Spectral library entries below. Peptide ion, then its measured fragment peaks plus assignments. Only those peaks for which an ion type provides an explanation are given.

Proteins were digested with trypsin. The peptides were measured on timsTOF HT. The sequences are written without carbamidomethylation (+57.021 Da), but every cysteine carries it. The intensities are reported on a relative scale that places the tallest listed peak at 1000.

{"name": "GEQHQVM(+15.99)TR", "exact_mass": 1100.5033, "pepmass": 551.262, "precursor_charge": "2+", "mz": [1101.51, 519.26, 542.75, 898.41, 787.39, 650.33, 915.45, 580.25, 723.39, 586.33, 522.27, 632.31, 394.20, 423.20, 542.26], "intensity": [1000, 119, 112, 75, 68, 53, 51, 40, 39, 38, 37, 36, 24, 22, 17], "ion": ["p", "p-CH4SO++", "p-NH3++", "y7-NH3", "y6", "y5", "y7", "b5", "y6-CH4SO", "y5-CH4SO", "y4", "y5-H2O", "y6++", "y3", "p-H2O++"]}
Assignment confidence: confident, 99%